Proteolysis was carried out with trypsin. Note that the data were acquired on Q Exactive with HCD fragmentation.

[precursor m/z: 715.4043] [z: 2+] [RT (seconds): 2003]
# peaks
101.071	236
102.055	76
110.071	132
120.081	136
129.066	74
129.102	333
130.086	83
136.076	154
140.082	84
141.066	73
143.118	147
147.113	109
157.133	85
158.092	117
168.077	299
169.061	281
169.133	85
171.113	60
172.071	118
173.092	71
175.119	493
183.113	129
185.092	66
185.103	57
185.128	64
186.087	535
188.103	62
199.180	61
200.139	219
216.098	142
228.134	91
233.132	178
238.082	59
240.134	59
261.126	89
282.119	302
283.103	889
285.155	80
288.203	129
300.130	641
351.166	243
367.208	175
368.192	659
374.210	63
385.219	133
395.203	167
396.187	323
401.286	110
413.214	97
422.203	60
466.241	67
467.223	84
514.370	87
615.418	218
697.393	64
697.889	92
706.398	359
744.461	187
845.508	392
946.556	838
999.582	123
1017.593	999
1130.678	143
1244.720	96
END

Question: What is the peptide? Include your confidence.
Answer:
1. QGNIATTETLLIR: 0.99

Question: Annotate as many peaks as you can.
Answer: 101.071 a1, 102.055 Imm-E, 157.133 int(IA-CO), 158.092 a2, 168.077 b2-H2O, 169.061 b2-NH3, 172.071 int(GN), 173.092 int(AT), 175.119 y1, 185.128 int(IA), 186.087 b2, 200.139 int(NI-CO), 228.134 int(NI), 282.119 b3-H2O, 283.103 b3-NH3, 285.155 int(GNI), 288.203 y2, 300.130 b3, 385.219 a4, 395.203 b4-H2O, 396.187 b4-NH3, 401.286 y3, 413.214 b4, 466.241 b5-H2O, 467.223 b5-NH3, 514.370 y4, 615.418 y5, 706.398 parent-H2O^2, 744.461 y6, 845.508 y7, 946.556 y8, 999.582 y9-H2O, 1017.593 y9, 1130.678 y10, 1244.720 y11

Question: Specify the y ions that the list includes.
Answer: y1, y2, y3, y4, y5, y6, y7, y8, y9, y10 and y11.

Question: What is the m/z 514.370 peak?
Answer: The ion y4 gives the peak at m/z 514.370; it corresponds to the last 4 residues (LLIR), charge 1+.